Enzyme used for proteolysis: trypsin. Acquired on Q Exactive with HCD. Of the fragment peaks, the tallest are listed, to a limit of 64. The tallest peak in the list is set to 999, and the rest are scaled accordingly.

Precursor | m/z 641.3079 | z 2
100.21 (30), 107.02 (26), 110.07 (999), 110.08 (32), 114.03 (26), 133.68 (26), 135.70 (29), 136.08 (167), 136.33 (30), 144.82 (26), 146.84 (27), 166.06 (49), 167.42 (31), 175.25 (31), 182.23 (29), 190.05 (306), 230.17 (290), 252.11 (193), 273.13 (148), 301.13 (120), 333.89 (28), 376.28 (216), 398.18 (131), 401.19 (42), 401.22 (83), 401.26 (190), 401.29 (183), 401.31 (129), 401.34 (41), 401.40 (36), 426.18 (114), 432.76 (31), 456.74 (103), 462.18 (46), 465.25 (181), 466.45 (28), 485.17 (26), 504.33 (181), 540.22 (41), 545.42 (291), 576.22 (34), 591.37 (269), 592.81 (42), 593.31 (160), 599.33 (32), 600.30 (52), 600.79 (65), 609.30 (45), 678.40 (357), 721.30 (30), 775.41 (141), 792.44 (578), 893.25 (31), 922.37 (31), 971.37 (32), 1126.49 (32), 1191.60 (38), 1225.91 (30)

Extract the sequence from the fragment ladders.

The uncharged mass of the precursor at m/z 641.3079 (2+) is 1280.601 Da.

For the y series, read from the C-terminus and start from water plus a proton (19.018):
y1 376.28: +357.26 = K(+229.16)
y2 504.33: +128.05 = Q
y3 591.37: +87.04 = S
y4 678.40: +87.03 = S
y5 792.44: +114.04 = N
The last y ion falls 489.17 short of MH+, which corresponds to a gap, not read here

Reading, N- to C-terminus: <gap 489.17>NSSQK[TMT6plex] (unresolved stretches are given as masses).

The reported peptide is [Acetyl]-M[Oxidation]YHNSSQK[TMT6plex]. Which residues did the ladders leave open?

[Acetyl]-M[Oxidation]YH weighs 489.168, for the gap of 489.17.
Whole peptide: calculated 1280.602 Da, measured 1280.601.

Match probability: 99%
Annotated peaks:
376.28,y1
504.33,y2
591.37,y3
678.40,y4
792.44,y5
465.25,y6²⁺
190.05,b1
775.41,y5-NH3
456.74,y6-NH3²⁺
426.18,b3-CH4SO
540.22,b4-CH4SO
462.18,a3
609.30,precursor-CH4SO²⁺
252.11,int(HN)
273.13,int(YH-CO)
301.13,int(YH)
110.07,Imm-H
136.08,Imm-Y
230.17,tag ion